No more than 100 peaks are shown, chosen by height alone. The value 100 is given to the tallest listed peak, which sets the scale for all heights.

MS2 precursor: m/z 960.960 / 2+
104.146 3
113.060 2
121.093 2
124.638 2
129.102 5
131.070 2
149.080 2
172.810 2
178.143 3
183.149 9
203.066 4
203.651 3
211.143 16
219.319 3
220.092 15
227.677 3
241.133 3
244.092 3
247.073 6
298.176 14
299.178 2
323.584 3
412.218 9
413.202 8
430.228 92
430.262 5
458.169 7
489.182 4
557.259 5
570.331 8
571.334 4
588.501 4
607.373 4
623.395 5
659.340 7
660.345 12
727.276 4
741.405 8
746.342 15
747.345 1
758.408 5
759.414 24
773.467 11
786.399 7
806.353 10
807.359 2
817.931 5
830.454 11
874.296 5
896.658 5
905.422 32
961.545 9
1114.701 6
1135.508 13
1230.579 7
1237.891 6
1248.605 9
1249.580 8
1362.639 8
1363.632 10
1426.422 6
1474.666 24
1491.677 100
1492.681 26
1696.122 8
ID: DMASAMKAVTELNEPLSN
How sure: good, 90%
PTMs: none
Bond coverage: 8 of 17
Observed mass: 1919.905 Da
Residues the ladder does not order: D1-M2, A3-A8, T10-E11, P15-L16, S17-N18
Annotation:
1491.68,b14
430.23,y4
905.42,b9
1492.68,b14 13C
1474.67,b14-17
211.14,int(PL)
746.34,b14^2
220.09,y2
298.18,int(PLS)
1135.51,b11
1363.63,b13 13C
806.35,b8
183.15,int(PL-28)
1248.61,b12
412.22,y4-18
413.20,y4-17
1362.64,b13
1230.58,b12-18
786.40,y7
458.17,b5-18
247.07,b2
203.07,y2-17
244.09,int(NE)
299.18,int(PLS) 13C
807.36,b8 13C

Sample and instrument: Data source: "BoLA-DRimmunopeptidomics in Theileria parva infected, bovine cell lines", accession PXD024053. The sample derives from Bos taurus. Digestion protocol: none (no protease).